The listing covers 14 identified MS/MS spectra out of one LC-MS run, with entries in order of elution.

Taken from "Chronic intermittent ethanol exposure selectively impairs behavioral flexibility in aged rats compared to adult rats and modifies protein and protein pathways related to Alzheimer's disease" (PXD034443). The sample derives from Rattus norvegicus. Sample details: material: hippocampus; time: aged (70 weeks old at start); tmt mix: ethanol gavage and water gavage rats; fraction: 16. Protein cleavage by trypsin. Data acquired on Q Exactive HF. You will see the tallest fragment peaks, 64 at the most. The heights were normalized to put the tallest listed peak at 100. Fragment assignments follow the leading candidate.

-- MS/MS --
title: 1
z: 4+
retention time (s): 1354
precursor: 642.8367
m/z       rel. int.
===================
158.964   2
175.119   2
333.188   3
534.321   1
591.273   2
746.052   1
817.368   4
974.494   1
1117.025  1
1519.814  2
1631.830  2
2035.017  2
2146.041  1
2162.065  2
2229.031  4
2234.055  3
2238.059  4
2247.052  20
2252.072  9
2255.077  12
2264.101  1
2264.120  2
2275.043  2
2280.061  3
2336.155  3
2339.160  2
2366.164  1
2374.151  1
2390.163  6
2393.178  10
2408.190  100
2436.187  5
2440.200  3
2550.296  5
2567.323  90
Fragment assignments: y1 +R 175.119, y3 +TG 333.188, y5 +EE 591.273, y7 +PE 817.368, y10 +NK(+304.21)R 1519.814, y14^2 974.494, y15 +S 2035.017, b2 +(+304.21)-TQ 534.321, b14^3 746.052, y11-NH3 1631.830, y16-NH3 2146.041
Best hit: (+304.21)-TQSNNAENK(+304.21)RPEEETGR
Confidence in the match: 0.90
Not ruled out: none
Modified residues: a TMTpro tag on the N-terminus and a TMTpro tag on K9 | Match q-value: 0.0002

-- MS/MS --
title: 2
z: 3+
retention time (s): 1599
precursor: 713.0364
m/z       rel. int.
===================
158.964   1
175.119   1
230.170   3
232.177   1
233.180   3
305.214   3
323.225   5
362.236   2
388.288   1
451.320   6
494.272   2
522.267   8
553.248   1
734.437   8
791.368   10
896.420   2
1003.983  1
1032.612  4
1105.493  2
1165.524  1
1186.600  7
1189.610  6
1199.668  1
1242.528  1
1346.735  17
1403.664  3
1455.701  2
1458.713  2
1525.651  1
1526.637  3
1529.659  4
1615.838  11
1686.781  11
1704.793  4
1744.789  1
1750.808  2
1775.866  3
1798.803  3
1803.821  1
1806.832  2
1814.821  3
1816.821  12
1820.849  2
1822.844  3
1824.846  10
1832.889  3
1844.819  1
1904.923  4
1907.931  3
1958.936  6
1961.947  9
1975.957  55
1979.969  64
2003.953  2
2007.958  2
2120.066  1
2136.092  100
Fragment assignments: y1 +K(+304.21) 451.320, y4 +PAD 734.437, y7 +AAR 1032.612, y10 +GQE 1346.735, y13 +PGD 1615.838, y14 +C(+57.02) 1775.866, b1 +(+304.21)-G 362.236, b2 +C(+57.02) 522.267, b5 +PGD 791.368, b8 +GQE 1105.493, b11 +AAR 1403.664, b14 +PAD 1686.781, a2 494.272, tag ion 305.214
Best hit: (+304.21)-GC(+57.02)PGDGQEAARPADK(+304.21)
Confidence in the match: 0.90
Not ruled out: none
Modified residues: a TMTpro tag on the N-terminus, carbamidomethylation on C2 and a TMTpro tag on K15 | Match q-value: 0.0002

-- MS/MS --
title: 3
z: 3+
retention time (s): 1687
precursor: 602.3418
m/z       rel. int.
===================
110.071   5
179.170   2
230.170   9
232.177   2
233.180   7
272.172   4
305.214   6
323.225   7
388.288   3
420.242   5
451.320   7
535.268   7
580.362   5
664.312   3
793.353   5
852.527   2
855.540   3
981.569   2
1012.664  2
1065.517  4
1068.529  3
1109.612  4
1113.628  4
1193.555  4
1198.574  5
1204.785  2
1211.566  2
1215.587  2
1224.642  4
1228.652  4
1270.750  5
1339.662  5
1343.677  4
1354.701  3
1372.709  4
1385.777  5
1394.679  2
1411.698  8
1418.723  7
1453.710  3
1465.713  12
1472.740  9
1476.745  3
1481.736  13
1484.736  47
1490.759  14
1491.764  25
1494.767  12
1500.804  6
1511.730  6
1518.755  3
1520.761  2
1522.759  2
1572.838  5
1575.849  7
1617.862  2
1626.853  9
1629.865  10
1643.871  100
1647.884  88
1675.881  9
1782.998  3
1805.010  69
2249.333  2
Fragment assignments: y1 +K(+304.21) 451.320, y2 +E 580.362, y3 +K(+304.21) 1012.664, y5 +EE 1270.750, y6 +D 1385.777, b1 +(+304.21)-D 420.242, b2 +D 535.268, b3 +E 664.312, b4 +E 793.353, b6 +K(+304.21)E 1354.701, prec 1805.010, tag ion 305.214
Best hit: (+304.21)-DDEEK(+304.21)EK(+304.21)
Confidence in the match: 0.90
Not ruled out: none
Modified residues: a TMTpro tag on the N-terminus, a TMTpro tag on K5 and a TMTpro tag on K7 | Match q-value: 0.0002

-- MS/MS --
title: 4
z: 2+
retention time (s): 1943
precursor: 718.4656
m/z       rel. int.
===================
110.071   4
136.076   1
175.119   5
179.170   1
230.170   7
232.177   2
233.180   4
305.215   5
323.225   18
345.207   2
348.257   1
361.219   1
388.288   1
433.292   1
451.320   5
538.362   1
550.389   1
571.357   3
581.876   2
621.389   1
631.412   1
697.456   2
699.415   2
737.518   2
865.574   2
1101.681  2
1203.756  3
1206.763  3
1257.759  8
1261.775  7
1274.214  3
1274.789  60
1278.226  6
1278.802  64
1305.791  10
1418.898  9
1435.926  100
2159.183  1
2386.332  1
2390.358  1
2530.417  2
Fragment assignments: y1 +R 175.119, y3 +SV 361.219, y5 +PI 571.357, y6 +Q 699.415, b1 +(+304.21)-K(+304.21) 737.518, b2 +Q 865.574, b4^2 +PI 538.362, b5^2 +S 581.876, b6^2 +V 631.412, prec 1435.926, tag ion 305.215
Best hit: (+304.21)-K(+304.21)QPISVR
Confidence in the match: 0.90
Not ruled out: none
Modified residues: a TMTpro tag on the N-terminus and a TMTpro tag on K1 | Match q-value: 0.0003

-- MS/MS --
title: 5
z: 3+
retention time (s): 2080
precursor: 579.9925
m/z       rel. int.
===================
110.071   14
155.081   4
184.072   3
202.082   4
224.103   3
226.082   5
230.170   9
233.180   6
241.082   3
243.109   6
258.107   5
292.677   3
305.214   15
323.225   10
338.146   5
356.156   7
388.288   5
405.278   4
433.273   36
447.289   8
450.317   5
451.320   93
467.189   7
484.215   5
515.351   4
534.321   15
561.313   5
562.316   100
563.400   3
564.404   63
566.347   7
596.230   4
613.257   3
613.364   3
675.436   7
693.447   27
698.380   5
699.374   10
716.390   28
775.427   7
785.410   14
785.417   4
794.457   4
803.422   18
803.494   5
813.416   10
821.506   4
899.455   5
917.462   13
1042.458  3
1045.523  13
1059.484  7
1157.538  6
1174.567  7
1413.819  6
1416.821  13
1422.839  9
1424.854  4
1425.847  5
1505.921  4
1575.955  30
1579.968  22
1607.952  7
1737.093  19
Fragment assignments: y1 +K(+304.21) 451.320, y2 +I 564.404, y3 +E 693.447, y4 +Q 821.506, b1 +(+304.21)-Q 433.273, b2 +E 562.316, b4 +PG 716.390, b5 +S 803.422, b6 +N 917.462, b7 +Q 1045.523, b8 +E 1174.567, y3-H2O 675.436, y4-H2O 803.494, b4-H2O 698.380, b5-H2O 785.410, b6-H2O 899.455, b8-NH3 1157.538, a1 405.278, a2 534.321, a5 775.427, int PG 155.081, int SN-H2O 184.072, int SN 202.082, int NQ 243.109, int QE 258.107, int PGSN 356.156, int PGSNQ 484.215, int PGSNQE 613.257, tag ion 305.214
Best hit: (+304.21)-QEPGSNQEIK(+304.21)
Confidence in the match: 0.99
Not ruled out: none
Modified residues: a TMTpro tag on the N-terminus and a TMTpro tag on K10 | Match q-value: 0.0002
Probably mixed in: (+304.21)-AAHDNMDIDK(+304.21), 3+, precursor 579.97. Ions: b2 447.289, y2 566.347, b4 699.374, y4 794.457, b5 813.416, b7 1059.484

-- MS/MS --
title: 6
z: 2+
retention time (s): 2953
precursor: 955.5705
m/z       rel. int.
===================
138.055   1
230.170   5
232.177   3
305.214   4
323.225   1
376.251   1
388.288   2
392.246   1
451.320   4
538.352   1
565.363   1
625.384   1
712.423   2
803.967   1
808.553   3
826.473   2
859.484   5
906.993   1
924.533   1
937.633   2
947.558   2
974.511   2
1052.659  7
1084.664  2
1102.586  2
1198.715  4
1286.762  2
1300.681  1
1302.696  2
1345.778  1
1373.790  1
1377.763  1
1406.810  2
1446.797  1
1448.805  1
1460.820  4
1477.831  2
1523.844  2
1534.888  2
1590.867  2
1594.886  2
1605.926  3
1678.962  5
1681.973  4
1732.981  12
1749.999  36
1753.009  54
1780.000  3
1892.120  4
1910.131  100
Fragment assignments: y1 +K(+304.21) 451.320, y2 +N 565.363, y4 +NF 826.473, y6 +FE 1102.586, y7 +K(+304.21) 1534.888, b1 +(+304.21)-A 376.251, b2 +K(+304.21) 808.553, b4 +FE 1084.664, b5 +N 1198.715, b6 +F 1345.778, prec 1910.131, tag ion 305.214
Best hit: (+304.21)-AK(+304.21)FENFNK(+304.21)
Confidence in the match: 0.90
Not ruled out: none
Modified residues: a TMTpro tag on the N-terminus, a TMTpro tag on K2 and a TMTpro tag on K8 | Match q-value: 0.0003

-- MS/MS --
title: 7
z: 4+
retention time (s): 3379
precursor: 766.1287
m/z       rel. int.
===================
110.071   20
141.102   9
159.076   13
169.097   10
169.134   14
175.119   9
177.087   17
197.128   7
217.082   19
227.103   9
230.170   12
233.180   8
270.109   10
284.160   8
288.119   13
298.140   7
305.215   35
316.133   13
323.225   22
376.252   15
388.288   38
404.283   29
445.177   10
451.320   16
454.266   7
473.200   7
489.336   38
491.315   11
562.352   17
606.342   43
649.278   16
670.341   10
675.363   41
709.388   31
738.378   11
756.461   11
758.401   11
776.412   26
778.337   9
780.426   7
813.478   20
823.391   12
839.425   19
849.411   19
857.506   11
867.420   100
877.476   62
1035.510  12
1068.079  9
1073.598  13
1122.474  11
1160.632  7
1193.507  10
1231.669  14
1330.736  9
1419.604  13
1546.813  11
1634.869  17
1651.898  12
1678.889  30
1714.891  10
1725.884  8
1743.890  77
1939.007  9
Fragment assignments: y2 +AS 177.087, y7 649.278, b1 +(+304.21)-V 404.283, b2 +S 491.315, b3 +D 606.342, b5 +C(+57.02)T 867.420, b7 +PA 1035.510, b10 +M(+15.99)EK(+304.21) 1743.890, y2-H2O 159.076, y3-H2O 288.119, b5-H2O 849.411, b10-H2O 1725.884, a5 839.425, int PVS 284.160, int PAM(+15.99) 316.133, int PAM(+15.99)E 445.177, int PVSAV 454.266, int M(+15.99)EK(+304.21) 709.388, int AM(+15.99)EK(+304.21) 780.426, int PAM(+15.99)EK(+304.21) 877.476, tag ion 305.215
Best hit: (+304.21)-VSDC(+57.02)TPAM(+15.99)EK(+304.21)PVSAVTDANASEAS
Confidence in the match: 0.90
Not ruled out: none
Modified residues: a TMTpro tag on the N-terminus, carbamidomethylation on C4, oxidation on M8 and a TMTpro tag on K10 | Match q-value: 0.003

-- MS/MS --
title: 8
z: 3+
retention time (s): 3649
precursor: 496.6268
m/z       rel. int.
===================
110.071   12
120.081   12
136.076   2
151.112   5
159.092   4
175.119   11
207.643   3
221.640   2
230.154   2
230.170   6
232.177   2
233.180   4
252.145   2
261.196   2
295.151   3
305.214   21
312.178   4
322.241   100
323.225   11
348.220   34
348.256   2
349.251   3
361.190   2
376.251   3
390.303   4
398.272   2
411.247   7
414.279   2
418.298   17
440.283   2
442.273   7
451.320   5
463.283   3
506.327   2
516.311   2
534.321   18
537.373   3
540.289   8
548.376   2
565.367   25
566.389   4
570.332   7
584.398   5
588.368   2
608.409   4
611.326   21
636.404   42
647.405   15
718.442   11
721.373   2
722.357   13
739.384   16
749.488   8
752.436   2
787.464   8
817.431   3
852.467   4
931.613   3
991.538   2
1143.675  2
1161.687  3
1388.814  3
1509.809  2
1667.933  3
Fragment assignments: y1 +R 175.119, y2 +H 312.178, y3 +V 411.247, y4 +E 540.289, y5 +A 611.326, y6 +Q 739.384, y7 +L 852.467, b1 +(+304.21)-L 418.298, b2 +F 565.367, b3 +A 636.404, b4 +L 749.488, y2-NH3 295.151, y6-H2O 721.373, y6-NH3 722.357, y6-H2O^2 361.190, a1 390.303, a2 537.373, a3 608.409, immonium H 110.071, immonium F 120.081, tag ion 305.214
Best hit: (+304.21)-LFALQAEVHR
Confidence in the match: 0.99
Not ruled out: none
Modified residues: a TMTpro tag on the N-terminus | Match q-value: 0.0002

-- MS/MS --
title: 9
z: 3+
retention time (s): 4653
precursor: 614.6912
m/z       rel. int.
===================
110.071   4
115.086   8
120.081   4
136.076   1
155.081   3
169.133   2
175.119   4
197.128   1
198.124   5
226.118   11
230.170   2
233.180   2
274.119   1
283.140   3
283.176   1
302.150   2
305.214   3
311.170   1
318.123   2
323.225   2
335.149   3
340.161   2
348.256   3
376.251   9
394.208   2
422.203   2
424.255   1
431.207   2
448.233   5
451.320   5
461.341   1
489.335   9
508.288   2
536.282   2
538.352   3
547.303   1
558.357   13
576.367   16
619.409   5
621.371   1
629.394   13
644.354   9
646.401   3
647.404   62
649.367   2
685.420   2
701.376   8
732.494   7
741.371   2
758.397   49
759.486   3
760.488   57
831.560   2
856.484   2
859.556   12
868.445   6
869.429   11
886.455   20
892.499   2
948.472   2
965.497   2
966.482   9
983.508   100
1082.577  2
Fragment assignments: y1 +R 175.119, y2 +C(+57.02) 335.149, y3 +L 448.233, y4 +V 547.303, y5 +P 644.354, y6 +G 701.376, y7 +G 758.397, y8 +Q 886.455, y9 +P 983.508, y10 +V 1082.577, b1 +(+304.21)-A 376.251, b2 +I 489.335, b3 +S 576.367, b4 +A 647.404, b5 +L 760.488, b6 +V 859.556, y2-NH3 318.123, y3-NH3 431.207, y7-NH3 741.371, y8-NH3 869.429, y9-NH3 966.482, b3-H2O 558.357, b4-H2O 629.394, a1 348.256, a2 461.341, a4 619.409, a5 732.494, a6 831.560, int GP 155.081, int VP-CO 169.133, int VP 197.128, int PQ-CO 198.124, int PQ 226.118, int PQG 283.140, int GGPV 311.170, int PQGG 340.161, int PQGGPV 536.282, tag ion 305.214
Best hit: (+304.21)-AISALVPQGGPVLC(+57.02)R
Confidence in the match: 0.99
Not ruled out: none
Modified residues: a TMTpro tag on the N-terminus and carbamidomethylation on C14 | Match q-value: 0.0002

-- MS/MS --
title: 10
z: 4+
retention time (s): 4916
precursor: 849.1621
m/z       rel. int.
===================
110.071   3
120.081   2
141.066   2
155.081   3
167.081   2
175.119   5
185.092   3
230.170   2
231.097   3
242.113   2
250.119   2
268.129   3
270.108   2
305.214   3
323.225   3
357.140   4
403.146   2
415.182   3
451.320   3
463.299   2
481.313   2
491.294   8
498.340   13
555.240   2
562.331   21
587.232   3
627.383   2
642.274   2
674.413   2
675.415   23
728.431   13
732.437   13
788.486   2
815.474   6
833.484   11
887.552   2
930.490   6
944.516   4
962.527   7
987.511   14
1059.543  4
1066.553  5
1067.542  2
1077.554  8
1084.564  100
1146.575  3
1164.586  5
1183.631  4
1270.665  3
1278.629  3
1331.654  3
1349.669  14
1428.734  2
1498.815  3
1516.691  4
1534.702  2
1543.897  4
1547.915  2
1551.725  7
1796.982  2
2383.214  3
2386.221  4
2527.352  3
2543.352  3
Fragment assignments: y1 +R 175.119, y4 +PLI 498.340, y5 +E 627.383, y6 +T 728.431, y8 +SD 930.490, y9 +G 987.511, y10 +P 1084.564, y11 +V 1183.631, y12 +S 1270.665, y14 +GT 1428.734, b1 +(+304.21)-W 491.294, b2 +A 562.331, b3 +L 675.415, b4 +G 732.437, b5 +T 833.484, b6 +E 962.527, b7 +D 1077.554, b8 +S 1164.586, b9 +N 1278.629, b10 +A 1349.669, b12 +SD 1551.725, y4-NH3 481.313, y10-H2O 1066.553, y10-NH3 1067.542, b5-H2O 815.474, b6-H2O 944.516, b7-H2O 1059.543, b8-H2O 1146.575, b10-H2O 1331.654, b12-NH3 1534.702, a1 463.299, int PG 155.081, int PS-H2O 167.081, int PS 185.092, int TE 231.097, int PGS 242.113, int PGSD 357.140, int GTED 403.146, int PSTE 415.182, int PGSDTE 587.232, tag ion 305.214
Best hit: (+304.21)-WALGTEDSNASDPSTEGTSVPGSDTEPLIR
Confidence in the match: 0.99
Not ruled out: none
Modified residues: a TMTpro tag on the N-terminus | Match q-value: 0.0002

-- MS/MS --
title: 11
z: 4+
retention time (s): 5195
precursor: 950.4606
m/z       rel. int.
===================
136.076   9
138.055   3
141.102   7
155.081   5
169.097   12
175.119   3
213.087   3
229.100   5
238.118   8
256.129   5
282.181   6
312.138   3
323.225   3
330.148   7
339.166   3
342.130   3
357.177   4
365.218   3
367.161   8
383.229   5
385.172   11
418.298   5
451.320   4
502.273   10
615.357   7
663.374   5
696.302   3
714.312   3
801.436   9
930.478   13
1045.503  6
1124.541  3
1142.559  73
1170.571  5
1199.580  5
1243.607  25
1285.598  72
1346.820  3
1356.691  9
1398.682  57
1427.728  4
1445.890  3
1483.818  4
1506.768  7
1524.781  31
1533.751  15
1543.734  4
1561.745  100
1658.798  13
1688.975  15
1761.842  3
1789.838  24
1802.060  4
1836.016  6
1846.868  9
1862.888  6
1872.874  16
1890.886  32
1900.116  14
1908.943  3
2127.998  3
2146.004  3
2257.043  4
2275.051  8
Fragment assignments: y1 +R 175.119, y5 502.273, y6 +L 615.357, y7 +W 801.436, y8 +E 930.478, y9 +D 1045.503, y10 +P 1142.559, y11 +T 1243.607, y12 +L 1356.691, y13 +A 1427.728, y14 +P 1524.781, y18 1908.943, b3 +(+304.21)-RSD 663.374, b7 1170.571, b8 +D 1285.598, b9 +I 1398.682, b10 +Y 1561.745, b11 +P 1658.798, b12 +M 1789.838, b13 +T 1890.886, b16 +PGT 2146.004, b17 +E 2275.051, y10-H2O 1124.541, y14-H2O 1506.768, b10-H2O 1543.734, b13-H2O 1872.874, b16-H2O 2127.998, b17-H2O 2257.043, a10 1533.751, a12 1761.842, a13 1862.888, int PA-CO 141.102, int PG 155.081, int PA 169.097, int PD 213.087, int PM 229.100, int TPG-H2O 238.118, int TPG 256.129, int PAL 282.181, int PMT-H2O 312.138, int PMT 330.148, int PDE 342.130, int TPGT 357.177, int PALT 383.229, int PGTE 385.172, immonium Y 136.076
Best hit: (+304.21)-RSDSYQEDIYPMTPGTEPALTPDEWLGGVNR
Confidence in the match: 0.99
Not ruled out: none
Modified residues: a TMTpro tag on the N-terminus | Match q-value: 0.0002

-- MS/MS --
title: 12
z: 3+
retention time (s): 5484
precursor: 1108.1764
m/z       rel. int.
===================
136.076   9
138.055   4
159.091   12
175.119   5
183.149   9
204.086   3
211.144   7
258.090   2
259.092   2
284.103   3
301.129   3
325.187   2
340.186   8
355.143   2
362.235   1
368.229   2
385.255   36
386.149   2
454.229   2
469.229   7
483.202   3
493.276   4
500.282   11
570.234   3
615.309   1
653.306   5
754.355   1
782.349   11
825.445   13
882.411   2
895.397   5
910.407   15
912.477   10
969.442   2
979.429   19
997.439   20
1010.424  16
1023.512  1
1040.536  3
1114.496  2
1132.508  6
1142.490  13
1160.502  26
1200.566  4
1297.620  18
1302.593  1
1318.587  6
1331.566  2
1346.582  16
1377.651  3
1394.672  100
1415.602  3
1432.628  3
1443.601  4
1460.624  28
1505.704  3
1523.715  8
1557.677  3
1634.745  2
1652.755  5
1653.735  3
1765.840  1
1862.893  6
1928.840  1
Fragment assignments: y1 +R 175.119, y3 +PL 385.255, y4 +D 500.282, y5 +D 615.309, y7 +PL 825.445, y8 +S 912.477, y9 +Q 1040.536, y10 +C(+57.02) 1200.566, y11 +P 1297.620, y12 +P 1394.672, y13 +E 1523.715, y14 +E 1652.755, y15 +L 1765.840, y16 +P 1862.893, b1 +(+304.21)-G 362.235, b2 +M 493.276, b3 +C(+57.02) 653.306, b4 +E 782.349, b5 +Q 910.407, b6 +S 997.439, b7 +Y 1160.502, b8 +W 1346.582, b9 +N 1460.624, b10 +P 1557.677, b13 +LEE 1928.840, y3-NH3 368.229, y9-NH3 1023.512, y12-NH3 1377.651, y13-H2O 1505.704, y14-H2O 1634.745, b6-H2O 979.429, b7-H2O 1142.490, b9-NH3 1443.601, b11-NH3 1653.735, a4 754.355, a5 882.411, a6 969.442, a7 1132.508, a8 1318.587, a9 1432.628, int PL-CO 183.149, int PL 211.144, int PC(+57.02) 258.090, int EE 259.092, int WN 301.129, int NPL 325.187, int PLE 340.186, int PPC(+57.02) 355.143, int PC(+57.02)Q 386.149, int NPLE 454.229, int PLEE 469.229, int PPC(+57.02)Q 483.202, int PPC(+57.02)QS 570.234, immonium Y 136.076, immonium W 159.091
Best hit: (+304.21)-GMC(+57.02)EQSYWNPLEEPPC(+57.02)QSPLDDPLR
Confidence in the match: 0.99
Not ruled out: none
Modified residues: a TMTpro tag on the N-terminus, carbamidomethylation on C3 and carbamidomethylation on C16 | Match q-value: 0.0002

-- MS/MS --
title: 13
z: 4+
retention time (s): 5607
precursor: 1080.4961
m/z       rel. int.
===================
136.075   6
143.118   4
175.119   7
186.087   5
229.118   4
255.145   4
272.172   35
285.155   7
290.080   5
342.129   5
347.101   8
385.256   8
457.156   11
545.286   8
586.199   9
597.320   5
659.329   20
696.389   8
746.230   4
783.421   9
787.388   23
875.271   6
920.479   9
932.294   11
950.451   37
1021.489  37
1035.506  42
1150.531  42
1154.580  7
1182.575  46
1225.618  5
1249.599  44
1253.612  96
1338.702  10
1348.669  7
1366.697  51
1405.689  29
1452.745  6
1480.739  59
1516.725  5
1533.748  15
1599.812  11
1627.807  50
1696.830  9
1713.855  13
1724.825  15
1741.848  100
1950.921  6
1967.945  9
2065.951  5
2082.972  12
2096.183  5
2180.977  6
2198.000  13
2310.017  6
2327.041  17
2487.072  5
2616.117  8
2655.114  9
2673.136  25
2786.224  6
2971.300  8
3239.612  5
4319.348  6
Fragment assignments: y1 +R 175.119, y2 +P 272.172, y3 +L 385.256, y4 +C(+57.02) 545.286, y5 +N 659.329, y6 +Q 787.388, y7 +Y 950.451, y8 +A 1021.489, y9 +E 1150.531, y10 +V 1249.599, y11 +V 1348.669, y12 +G 1405.689, y13 +Q 1533.748, b2 +(+304.21)-YE 597.320, b3 +V 696.389, b4 +S 783.421, b5 +H 920.479, b6 +D 1035.506, b7 +F 1182.575, b8 +A 1253.612, b9 +I 1366.697, b10 +N 1480.739, b11 +F 1627.807, b12 +N 1741.848, b14 +PE 1967.945, b15 +D 2082.972, b16 +D 2198.000, b17 +E 2327.041, b18 +C(+57.02) 2487.072, b19 +E 2616.117, b20 +G 2673.136, b21 +I 2786.224, b23 +QG 2971.300, y2-NH3 255.145, y13-NH3 1516.725, b12-NH3 1724.825, b14-NH3 1950.921, b15-NH3 2065.951, b16-NH3 2180.977, b17-NH3 2310.017, b20-H2O 2655.114, a7 1154.580, a8 1225.618, a9 1338.702, a10 1452.745, a11 1599.812, a12 1713.855, int QG 186.087, int EV 229.118, int QGV 285.155, int EC(+57.02) 290.080, int PED 342.129, int C(+57.02)EG 347.101, int PEDD 457.156, int PEDDE 586.199, int PEDDEC(+57.02) 746.230, immonium Y 136.075
Best hit: (+304.21)-YEVSHDFAINFNPEDDEC(+57.02)EGIQGVVEAYQNC(+57.02)LPR
Confidence in the match: 0.99
Not ruled out: none
Modified residues: a TMTpro tag on the N-terminus, carbamidomethylation on C18 and carbamidomethylation on C31 | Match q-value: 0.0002

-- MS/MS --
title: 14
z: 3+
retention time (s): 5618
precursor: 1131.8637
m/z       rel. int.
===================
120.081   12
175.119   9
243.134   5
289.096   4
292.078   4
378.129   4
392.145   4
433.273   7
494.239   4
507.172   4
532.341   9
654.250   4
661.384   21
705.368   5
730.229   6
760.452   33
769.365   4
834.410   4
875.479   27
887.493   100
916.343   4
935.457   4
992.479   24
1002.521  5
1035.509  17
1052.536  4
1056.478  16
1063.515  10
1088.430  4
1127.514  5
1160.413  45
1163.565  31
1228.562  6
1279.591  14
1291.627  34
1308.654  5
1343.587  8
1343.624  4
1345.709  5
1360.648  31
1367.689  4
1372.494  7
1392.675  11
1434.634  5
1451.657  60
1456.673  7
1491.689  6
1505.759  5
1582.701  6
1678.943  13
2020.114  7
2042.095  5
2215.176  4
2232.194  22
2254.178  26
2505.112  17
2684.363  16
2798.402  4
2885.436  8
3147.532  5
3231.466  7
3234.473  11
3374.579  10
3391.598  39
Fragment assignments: y1 +R 175.119, y4 +TAM(+15.99) 494.239, y6 +QF 769.365, y9 +GTE 1056.478, y10 +A 1127.514, y11 +T 1228.562, y12 +D 1343.587, y13 +L 1456.673, b1 +(+304.21)-Q 433.273, b2 +V 532.341, b3 +E 661.384, b4 +V 760.452, b5 +D 875.479, b6 +C(+57.02) 1035.509, b7 +Q 1163.565, b8 +Q 1291.627, b9 +C(+57.02) 1451.657, b10 +M 1582.701, y6-CH4SO 705.368, y7-CH4SO 834.410, y8-CH4SO 935.457, y9-CH4SO 992.479, y10-CH4SO 1063.515, y12-CH4SO 1279.591, y13-CH4SO 1392.675, y14-CH4SO 1505.759, b9-NH3 1434.634, immonium F 120.081
Best hit: (+304.21)-QVEVDC(+57.02)QQC(+57.02)MLEILDTAGTEQFTAM(+15.99)R
Confidence in the match: 0.99
Not ruled out: none
Modified residues: a TMTpro tag on the N-terminus, carbamidomethylation on C6, carbamidomethylation on C9 and oxidation on M25 | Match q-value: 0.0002